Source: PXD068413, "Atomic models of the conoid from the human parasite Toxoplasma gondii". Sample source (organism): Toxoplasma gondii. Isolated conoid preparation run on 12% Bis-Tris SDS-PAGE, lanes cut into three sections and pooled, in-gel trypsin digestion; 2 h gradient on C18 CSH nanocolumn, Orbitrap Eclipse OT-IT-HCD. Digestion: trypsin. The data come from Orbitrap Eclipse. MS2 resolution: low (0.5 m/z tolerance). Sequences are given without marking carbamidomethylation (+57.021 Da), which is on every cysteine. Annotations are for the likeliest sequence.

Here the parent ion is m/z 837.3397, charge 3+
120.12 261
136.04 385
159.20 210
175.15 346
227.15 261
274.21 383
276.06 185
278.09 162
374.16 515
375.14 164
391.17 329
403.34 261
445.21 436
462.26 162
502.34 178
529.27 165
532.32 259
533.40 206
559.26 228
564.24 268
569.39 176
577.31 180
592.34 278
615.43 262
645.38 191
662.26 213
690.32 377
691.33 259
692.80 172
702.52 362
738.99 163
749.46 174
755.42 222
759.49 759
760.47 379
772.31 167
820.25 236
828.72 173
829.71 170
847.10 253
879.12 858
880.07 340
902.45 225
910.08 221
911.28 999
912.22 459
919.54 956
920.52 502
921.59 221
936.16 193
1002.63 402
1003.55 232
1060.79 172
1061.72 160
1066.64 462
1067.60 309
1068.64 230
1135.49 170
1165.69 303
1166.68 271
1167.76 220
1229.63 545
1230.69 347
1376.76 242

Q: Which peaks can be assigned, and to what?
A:
175.15  y1
274.21  y2
403.34  y3
532.32  y4
645.38  y5
702.52  y6
759.49  y7
919.54  y8
1066.64  y9
1229.63  y10
615.43  y10^2
1376.76  y11
911.28  y15^2
462.26  b4
577.31  b5
690.32  b6
159.20  a2
120.12  immonium F
136.04  immonium Y
760.47  y7 M+1
920.52  y8 M+1
1067.60  y9 M+1
1230.69  y10 M+1

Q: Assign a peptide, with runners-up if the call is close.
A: {"GECDDLPEM(ox)AFYM(ox)CGGLEEVR": 0.99}

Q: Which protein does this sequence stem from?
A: ATP synthase subunit beta (ATPB, A0A125YYY5), residues 526 to 546.

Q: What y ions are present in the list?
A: y1, y2, y3, y4, y5, y6, y7, y8, y9, y10, y11 and y15.

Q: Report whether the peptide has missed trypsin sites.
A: Zero.